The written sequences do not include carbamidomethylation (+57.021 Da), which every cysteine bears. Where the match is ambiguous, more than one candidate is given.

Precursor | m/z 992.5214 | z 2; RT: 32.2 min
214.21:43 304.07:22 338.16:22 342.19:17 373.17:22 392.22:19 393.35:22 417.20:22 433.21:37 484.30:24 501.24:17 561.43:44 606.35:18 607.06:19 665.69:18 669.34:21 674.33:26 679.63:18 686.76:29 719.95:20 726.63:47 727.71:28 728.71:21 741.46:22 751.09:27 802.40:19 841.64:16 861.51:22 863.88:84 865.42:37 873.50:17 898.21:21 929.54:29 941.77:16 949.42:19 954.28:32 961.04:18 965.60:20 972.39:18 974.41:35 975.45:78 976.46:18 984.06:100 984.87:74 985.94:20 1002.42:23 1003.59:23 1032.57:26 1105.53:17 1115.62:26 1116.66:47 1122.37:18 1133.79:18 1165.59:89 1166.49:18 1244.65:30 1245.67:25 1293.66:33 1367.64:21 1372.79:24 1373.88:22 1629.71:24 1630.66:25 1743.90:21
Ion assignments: 214.21 = a2; 304.07 = y2; 338.16 = b3-17; 433.21 = y3; 484.30 = b4; 561.43 = y4; 674.33 = y5; 751.09 = y12^2; 802.40 = y6; 873.50 = y7; 1002.42 = y8; 1115.62 = y9; 1165.59 = b10-17; 1166.49 = b10-17 M+1; 1244.65 = y10; 1245.67 = y10 M+1; 1293.66 = b11-17; 1372.79 = y11; 1373.88 = y11 M+1; 1629.71 = y13; 1630.66 = y13 M+1
Candidate sequences:
* QLLEQQEIEAQIKEER | secure, 99%
Modifications: none
Matched intensity: 34%
Bond coverage: 12 of 15
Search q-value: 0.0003
Observed mass: 1983.028 Da

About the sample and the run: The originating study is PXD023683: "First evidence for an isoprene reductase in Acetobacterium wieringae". Sample conditions: organism: enrichment culture (Acetobacterium wieringae and Comamonas sp.); material: cells; medium: H2/bicarbonate minimal medium; treatment: isoprene; time: 10 days. Enzymatic digestion was performed using trypsin. Run on Orbitrap Fusion Lumos, fragmented with HCD. Fragment tolerance: 0.5 m/z.